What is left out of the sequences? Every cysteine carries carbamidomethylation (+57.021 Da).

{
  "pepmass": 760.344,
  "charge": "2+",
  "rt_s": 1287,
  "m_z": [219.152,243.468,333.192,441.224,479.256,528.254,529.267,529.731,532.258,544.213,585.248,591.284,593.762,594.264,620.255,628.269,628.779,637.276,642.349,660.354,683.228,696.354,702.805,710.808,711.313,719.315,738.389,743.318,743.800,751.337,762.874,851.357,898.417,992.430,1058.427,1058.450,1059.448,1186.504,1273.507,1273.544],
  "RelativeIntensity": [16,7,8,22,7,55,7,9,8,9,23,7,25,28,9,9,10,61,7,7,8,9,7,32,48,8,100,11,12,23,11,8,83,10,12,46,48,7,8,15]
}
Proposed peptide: VFSQCCPLSHER
Reliability: 99%
Elemental formula: C63H98N20O20S2
Calculated mass: 1518.6708 Da
Cleavages seen: 8 of 11
Observed mass: 1518.673 Da
Stretches of unproven order: P7-L8, H10-R12
Annotation:
219.152: a2
441.224: y3
528.254: y4
529.731: y8^2
585.248: y9-NH3^2
593.762: y9^2
594.264: y9^2 isotope
628.269: y10-H2O^2
637.276: y10^2
710.808: y11^2
711.313: y11^2 isotope
738.389: y6
751.337: parent-H2O^2
898.417: y7
992.430: b8
1058.450: y8
1059.448: y8 isotope
1186.504: y9
1273.544: y10

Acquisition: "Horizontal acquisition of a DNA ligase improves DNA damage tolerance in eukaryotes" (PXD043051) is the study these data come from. Material from Adineta vaga was analysed. Recorded for this sample: material: whole animal soluble protein extract. Cleavage enzyme: trypsin. Acquired on timsTOF Pro.